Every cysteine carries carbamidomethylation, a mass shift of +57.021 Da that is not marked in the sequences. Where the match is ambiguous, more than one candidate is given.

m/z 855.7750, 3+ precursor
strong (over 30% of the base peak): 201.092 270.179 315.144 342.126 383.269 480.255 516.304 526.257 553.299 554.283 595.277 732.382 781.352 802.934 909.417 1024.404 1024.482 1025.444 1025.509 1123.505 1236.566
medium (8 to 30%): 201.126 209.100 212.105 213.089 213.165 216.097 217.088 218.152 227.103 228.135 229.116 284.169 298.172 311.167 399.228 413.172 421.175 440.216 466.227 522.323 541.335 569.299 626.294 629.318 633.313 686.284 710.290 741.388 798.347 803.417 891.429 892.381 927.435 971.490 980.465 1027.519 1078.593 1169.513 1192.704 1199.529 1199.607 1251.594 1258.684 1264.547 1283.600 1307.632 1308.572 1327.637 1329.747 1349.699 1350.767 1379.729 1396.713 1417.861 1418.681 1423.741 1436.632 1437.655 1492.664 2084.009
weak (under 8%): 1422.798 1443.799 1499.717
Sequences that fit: {"AVVLVGYEAVKEALVDQADDFTGR": 0.90}
Mods: none | Calculated monoisotopic mass: 2564.3122 Da | Precursor mass error: -3.5 ppm | Intensity explained: 30% | Cleavages seen: 10 of 23 | Measured neutral mass: 2564.303 Da
Ions assigned: 480.255 -> y4, 595.277 -> y5, 781.352 -> y7, 909.417 -> y8, 1123.505 -> y10, 1236.566 -> y11, 1307.632 -> y12, 2084.009 -> y19, 270.179 -> b3, 383.269 -> b4, 1258.684 -> b12, 1329.747 -> b13, 892.381 -> y8-NH3, 1418.681 -> y13-H2O, 399.228 -> int(ALVD), 421.175 -> int(GYEA)

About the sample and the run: The sample derives from Oncorhynchus mykiss. Sample details: material: posterior intestinal mucosa; treatment: mock exposure (sterile tryptic soya broth); time: 3 days post exposure; extract: FASP tryptic digest. The protease here was trypsin. Spectrometer: TripleTOF 5600.